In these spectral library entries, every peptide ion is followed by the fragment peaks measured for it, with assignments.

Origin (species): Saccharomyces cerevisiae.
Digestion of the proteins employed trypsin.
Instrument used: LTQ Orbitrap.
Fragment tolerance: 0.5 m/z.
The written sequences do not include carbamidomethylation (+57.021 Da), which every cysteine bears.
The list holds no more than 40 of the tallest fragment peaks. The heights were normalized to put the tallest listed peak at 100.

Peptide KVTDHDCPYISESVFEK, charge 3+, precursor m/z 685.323
> 423.32[7] [y3]
> 428.90[12] [b7++]
> 477.18[10] [b8++]
> 536.24[10]
> 544.92[15] [b14+++]
> 550.11[18]
> 559.03[71] [b9++]
> 593.27[8]
> 600.01[35] [y10++]
> 601.30[19]
> 602.05[12]
> 606.30[10] [b10-H2O++]
> 607.11[11]
> 609.47[12] [y5]
> 615.53[100] [b10++]
> 642.48[70]
> 649.64[11]
> 659.10[25] [b11++]
> 667.53[10]
> 668.51[49]
> 671.26[17]
> 673.34[14]
> 675.60[8]
> 676.51[10]
> 723.62[9] [b12++]
> 738.40[15] [y6]
> 783.88[8]
> 807.44[8] [y7-H2O or b14-H2O++]
> 825.45[91] [y7]
> 826.51[43] [y7 isotope]
> 856.54[18] [b7]
> 913.90[13] [y15++]
> 914.55[12]
> 938.46[39] [y8]
> 939.61[23] [y8 isotope]
> 954.73[24] [b16++ or y16-H2O++]
> 963.85[47] [y16++]
> 964.66[8]
> 1198.54[8] [y10]
> 1199.77[8]
Confidence in the match: 99%

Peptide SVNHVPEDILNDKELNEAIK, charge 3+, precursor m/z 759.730
> 472.95[5] [y8++]
> 509.29[6]
> 537.35[23] [b5]
> 659.96[5]
> 686.10[5]
> 687.42[6] [y6]
> 692.08[20]
> 693.93[6]
> 698.02[21] [y18+++]
> 700.63[29] [y12++]
> 711.29[5]
> 738.70[34]
> 741.47[5]
> 747.59[12]
> 748.45[8]
> 816.43[6] [y7]
> 863.24[13]
> 871.28[100] [y15++]
> 872.13[8]
> 878.36[7] [b8]
> 897.40[13]
> 898.16[15]
> 920.83[41] [y16++]
> 933.20[7]
> 944.64[5] [y8]
> 974.17[5] [b17++]
> 977.75[19]
> 978.71[10]
> 983.62[16]
> 989.21[9] [y17++]
> 991.62[6] [b9]
> 1001.39[6]
> 1009.71[6] [b18++]
> 1028.82[5]
> 1037.01[18]
> 1037.77[18]
> 1040.19[28]
> 1041.08[5]
> 1046.23[6] [y18++]
> 1066.41[6]
Confidence in the match: 99%

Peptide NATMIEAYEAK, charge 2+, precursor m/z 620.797
> 186.07[3] [b2]
> 269.11[7] [b3-H2O]
> 329.22[3] [y3-H2O]
> 347.21[4] [y3]
> 400.07[6]
> 510.27[8] [y4]
> 519.38[6]
> 528.33[3] [y9++]
> 531.28[7] [b5]
> 547.73[3]
> 548.49[3]
> 575.15[5]
> 576.00[2]
> 581.30[6] [y5]
> 583.84[6]
> 584.61[8]
> 589.93[4]
> 590.72[6]
> 593.34[3]
> 596.70[5]
> 598.10[3]
> 599.19[4]
> 601.83[5]
> 602.68[16]
> 603.38[10]
> 605.11[3]
> 608.16[7]
> 608.87[7]
> 611.68[100] [parent-H2O++]
> 612.47[4]
> 660.26[2] [b6]
> 710.31[20] [y6]
> 714.29[3] [b7-NH3]
> 731.25[3] [b7]
> 823.42[23] [y7]
> 894.45[5] [b8]
> 954.37[29] [y8]
> 1023.36[3] [b9]
> 1055.45[29] [y9]
> 1094.23[3]
Confidence in the match: 99%

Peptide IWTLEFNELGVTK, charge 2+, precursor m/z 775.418
> 403.11[9]
> 404.34[12] [y4]
> 517.44[8] [y5]
> 616.99[25]
> 625.32[9] [b5-H2O]
> 667.58[11]
> 693.94[24]
> 713.00[10]
> 718.92[8] [y12++]
> 721.60[8]
> 729.70[12]
> 731.61[39]
> 732.54[100]
> 738.76[19]
> 739.63[12]
> 743.59[13]
> 744.49[8]
> 745.63[10]
> 748.34[11]
> 750.86[12]
> 752.18[10]
> 752.92[20]
> 754.20[17]
> 756.71[28]
> 757.60[89]
> 758.49[59]
> 759.24[12]
> 760.47[33] [y7]
> 762.80[42]
> 765.52[18]
> 766.45[83] [parent-H2O++]
> 907.44[21] [y8]
> 1015.21[9]
> 1036.67[20]
> 1069.15[10]
> 1149.55[16] [y10]
> 1203.53[12] [b10]
> 1204.54[20]
> 1250.70[40] [y11]
> 1302.60[15] [b11]
Confidence in the match: 99%